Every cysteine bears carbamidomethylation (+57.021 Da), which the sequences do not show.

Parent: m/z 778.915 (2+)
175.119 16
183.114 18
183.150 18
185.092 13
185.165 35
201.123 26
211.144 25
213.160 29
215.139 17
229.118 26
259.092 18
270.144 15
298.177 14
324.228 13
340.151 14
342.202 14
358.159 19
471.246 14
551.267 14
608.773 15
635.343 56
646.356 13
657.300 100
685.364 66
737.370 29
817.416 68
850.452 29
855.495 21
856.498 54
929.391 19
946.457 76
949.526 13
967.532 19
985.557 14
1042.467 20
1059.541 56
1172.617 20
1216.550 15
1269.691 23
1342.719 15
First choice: VTSPLLEGNTIEGAR
Confidence in the match: 0.99
Other possibilities: none in contention
Mods: none; Intensity explained: 36%; Source protein: Cell division protein FtsZ (ftsZ, O66809); Precursor neutral mass: 1555.815 Da; Peptide ends: one end was not made by the enzyme
Annotation:
  175.119 y(1)
  183.114 b(2)-H2O
  201.123 b(2)
  270.144 b(3)-H2O
  298.177 internal-SPL
  324.228 internal-PLL
  635.343 y(12)^2
  646.356 y(6)
  817.416 y(8)
  946.457 y(9)
  1059.541 y(10)
  1172.617 y(11)

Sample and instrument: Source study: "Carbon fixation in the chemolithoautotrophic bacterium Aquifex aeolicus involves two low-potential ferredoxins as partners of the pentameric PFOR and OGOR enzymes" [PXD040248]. Sample species: Aquifex aeolicus. Conditions of this sample: strain: VF5; material: cells; medium: SME mineral medium with thiosulfate under H2/CO2; time: late exponential phase; extract: total protein extract (5% SDS), S-Trap digestion. Protease for the digest: trypsin. Instrument: Q Exactive; fragmentation: HCD.